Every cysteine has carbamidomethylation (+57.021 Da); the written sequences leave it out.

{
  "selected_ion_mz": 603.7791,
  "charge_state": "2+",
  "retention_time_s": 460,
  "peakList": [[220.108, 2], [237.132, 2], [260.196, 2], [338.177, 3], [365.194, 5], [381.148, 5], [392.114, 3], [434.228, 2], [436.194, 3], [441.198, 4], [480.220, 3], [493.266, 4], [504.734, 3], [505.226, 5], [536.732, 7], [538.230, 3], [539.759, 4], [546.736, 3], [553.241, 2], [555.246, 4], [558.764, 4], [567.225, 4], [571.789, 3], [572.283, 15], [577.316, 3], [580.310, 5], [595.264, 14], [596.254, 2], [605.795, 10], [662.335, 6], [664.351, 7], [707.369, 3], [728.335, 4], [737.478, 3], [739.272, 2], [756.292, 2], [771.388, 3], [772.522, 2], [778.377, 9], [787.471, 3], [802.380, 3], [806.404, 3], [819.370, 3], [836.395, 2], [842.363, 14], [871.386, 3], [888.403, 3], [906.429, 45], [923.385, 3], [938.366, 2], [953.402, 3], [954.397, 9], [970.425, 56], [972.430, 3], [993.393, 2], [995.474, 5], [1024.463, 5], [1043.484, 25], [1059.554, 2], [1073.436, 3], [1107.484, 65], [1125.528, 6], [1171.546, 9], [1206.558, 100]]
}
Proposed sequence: VHQDM(ox)ELYR - almost certain
Chemical formula: C51H79N15O17S; Monoisotopic mass: 1205.5499 Da; Error: -5.2 ppm; Explained intensity: 64%; Bond coverage: 7 of 8
Matched peaks: 1206.56 [precursor]; 1107.48 [y8]; 970.43 [y7]; 906.43 [y7-CH4SO]; 1043.48 [y8-CH4SO]; 842.36 [y6]; 595.26 [precursor-NH3++]; 365.19 [b3]; 381.15 [HQD internal]; 580.31 [y4]; 480.22 [b4]; 953.40 [y7-NH3]; 338.18 [y2]; 237.13 [b2]; 739.27 [b6-NH3]; 756.29 [b6]

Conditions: Cleavage enzyme: trypsin. MS instrument: timsTOF Pro.